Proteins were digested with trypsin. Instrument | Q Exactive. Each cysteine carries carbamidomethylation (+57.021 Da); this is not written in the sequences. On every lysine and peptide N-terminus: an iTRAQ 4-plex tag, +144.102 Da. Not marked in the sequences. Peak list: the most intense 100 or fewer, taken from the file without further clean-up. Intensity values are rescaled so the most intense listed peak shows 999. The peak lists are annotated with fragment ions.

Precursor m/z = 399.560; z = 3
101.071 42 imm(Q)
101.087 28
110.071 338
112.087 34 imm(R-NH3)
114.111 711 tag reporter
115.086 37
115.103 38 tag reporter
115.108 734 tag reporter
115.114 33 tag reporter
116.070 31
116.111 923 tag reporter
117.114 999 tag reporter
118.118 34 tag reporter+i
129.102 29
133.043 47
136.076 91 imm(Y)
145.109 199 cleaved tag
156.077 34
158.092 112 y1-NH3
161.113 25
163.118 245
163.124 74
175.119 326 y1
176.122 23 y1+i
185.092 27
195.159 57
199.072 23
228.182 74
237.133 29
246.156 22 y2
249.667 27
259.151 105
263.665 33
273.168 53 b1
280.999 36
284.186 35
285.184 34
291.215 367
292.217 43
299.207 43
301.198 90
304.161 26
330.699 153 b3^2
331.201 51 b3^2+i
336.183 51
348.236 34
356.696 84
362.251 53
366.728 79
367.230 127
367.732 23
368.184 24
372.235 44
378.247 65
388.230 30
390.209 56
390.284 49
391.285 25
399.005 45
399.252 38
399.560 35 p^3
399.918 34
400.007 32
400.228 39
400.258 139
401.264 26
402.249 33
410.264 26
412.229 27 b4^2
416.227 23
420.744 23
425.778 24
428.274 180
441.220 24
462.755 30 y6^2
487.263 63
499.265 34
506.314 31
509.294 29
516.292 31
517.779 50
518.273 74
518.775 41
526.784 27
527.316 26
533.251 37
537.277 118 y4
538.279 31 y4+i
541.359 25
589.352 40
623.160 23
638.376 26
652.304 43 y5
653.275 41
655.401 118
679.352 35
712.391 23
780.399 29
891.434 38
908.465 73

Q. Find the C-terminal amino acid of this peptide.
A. R = arginine.

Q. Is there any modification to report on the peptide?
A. The answer is no.

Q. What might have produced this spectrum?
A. QKDYQAR - secure, 99%

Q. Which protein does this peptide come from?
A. Spermatogenesis-associated protein 17 (Spata17, Q9D552), residues 173 to 179.